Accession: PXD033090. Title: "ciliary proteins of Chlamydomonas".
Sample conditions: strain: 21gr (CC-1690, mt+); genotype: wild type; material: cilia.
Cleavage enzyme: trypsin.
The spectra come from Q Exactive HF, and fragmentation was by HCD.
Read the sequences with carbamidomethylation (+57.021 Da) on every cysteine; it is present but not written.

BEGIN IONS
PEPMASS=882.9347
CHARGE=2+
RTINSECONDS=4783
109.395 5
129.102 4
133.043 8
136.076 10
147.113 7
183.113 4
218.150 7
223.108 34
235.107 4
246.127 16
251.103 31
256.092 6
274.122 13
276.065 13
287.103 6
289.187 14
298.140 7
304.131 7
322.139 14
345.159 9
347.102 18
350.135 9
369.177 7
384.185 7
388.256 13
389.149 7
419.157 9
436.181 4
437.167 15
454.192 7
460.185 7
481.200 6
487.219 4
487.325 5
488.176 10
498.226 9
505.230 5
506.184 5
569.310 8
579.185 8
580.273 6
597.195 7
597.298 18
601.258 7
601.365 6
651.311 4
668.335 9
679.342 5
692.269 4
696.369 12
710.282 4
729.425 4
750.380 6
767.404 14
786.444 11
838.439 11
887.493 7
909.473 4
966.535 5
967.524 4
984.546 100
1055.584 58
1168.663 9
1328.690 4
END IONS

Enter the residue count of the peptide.
Its length is 18 residues.

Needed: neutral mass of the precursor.
Computed: 1763.855 Da. Method: (m/z − 1.00728) × 2.

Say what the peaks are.
147.113 y1 | 218.150 y2 | 289.187 y3 | 388.256 y4 | 487.325 y5 | 601.365 y6 | 729.425 y8 | 786.444 y9 | 887.493 y10 | 984.546 y11 | 1055.584 y12 | 1168.663 y13 | 1328.690 y14 | 251.103 b2 | 322.139 b3 | 437.167 b4 | 597.195 b5 | 710.282 b6 | 129.102 y1-18 | 966.535 y11-18 | 967.524 y11-17 | 304.131 b3-18 | 419.157 b4-18 | 579.185 b5-18 | 692.269 b6-18 | 223.108 a2 | 235.107 int(YA) | 246.127 int(CI-28) | 274.122 int(CI) | 276.065 int(DC) | 345.159 int(CIA) | 347.102 int(ADC) | 350.135 int(YAD) | 384.185 int(PTGGA) | 389.149 int(DCI) | 460.185 int(ADCI) | 133.043 immonium C(cam) | 136.076 immonium Y

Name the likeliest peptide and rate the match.
SYADCIAPTGGANVVAAK
Assignment confidence: 0.99

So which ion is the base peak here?
The annotation at m/z 984.546 is y11, which stands for the last 11 residues (PTGGANVVAAK), charge 1+.

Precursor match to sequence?
The m/z calculates to 882.9329, so the error is +2.0 ppm.

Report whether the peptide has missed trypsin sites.
Zero.

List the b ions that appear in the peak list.
b2, b3, b4, b5 and b6.